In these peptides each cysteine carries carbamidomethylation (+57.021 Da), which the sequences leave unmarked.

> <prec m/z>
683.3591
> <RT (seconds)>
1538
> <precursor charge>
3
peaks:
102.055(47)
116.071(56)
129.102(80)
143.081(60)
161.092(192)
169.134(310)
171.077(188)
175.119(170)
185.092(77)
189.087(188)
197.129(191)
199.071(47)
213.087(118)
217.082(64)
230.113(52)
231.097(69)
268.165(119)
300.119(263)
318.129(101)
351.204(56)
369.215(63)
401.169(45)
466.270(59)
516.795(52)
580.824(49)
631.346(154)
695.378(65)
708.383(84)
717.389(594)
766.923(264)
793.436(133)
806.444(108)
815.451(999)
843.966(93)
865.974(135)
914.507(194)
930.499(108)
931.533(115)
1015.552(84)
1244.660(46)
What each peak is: 175.119 -> y1, 931.533 -> y8, 466.270 -> y8(2+), 516.795 -> y9(2+), 580.824 -> y10(2+), 631.346 -> y11(2+), 717.389 -> y13(2+), 766.923 -> y14(2+), 815.451 -> y15(2+), 865.974 -> y16(2+), 930.499 -> y17(2+), 189.087 -> b2, 318.129 -> b3, 914.507 -> y8-NH3, 1015.552 -> y9-NH3, 1244.660 -> y11-NH3, 708.383 -> y13-H2O(2+), 806.444 -> y15-H2O(2+), 171.077 -> b2-H2O, 300.119 -> b3-H2O, 401.169 -> b4-H2O, 161.092 -> a2, 169.134 -> internal PV-CO, 197.129 -> internal PV, 199.071 -> internal SE-H2O, 213.087 -> internal ET-H2O, 217.082 -> internal SE, 230.113 -> internal TQ, 231.097 -> internal ET, 268.165 -> internal PVA, 369.215 -> internal TPVA, 102.055 -> Imm-E
Plausible peptides:
#1 TSETPVATTQTPTTLTSRR [high]
PTMs: none | Theoretical neutral mass: 2047.0546 Da | Precursor mass error: +0.4 ppm | Intensity explained: 89% | Bonds covered: 10 of 18 | Precursor neutral mass: 2047.055 Da | Order not shown by the fragments: T1-S2, A7-T8, P12-R18

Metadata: Experimental condition: run type: standard. Fragmented using HCD. No biological sample was used; the peptides were synthesised.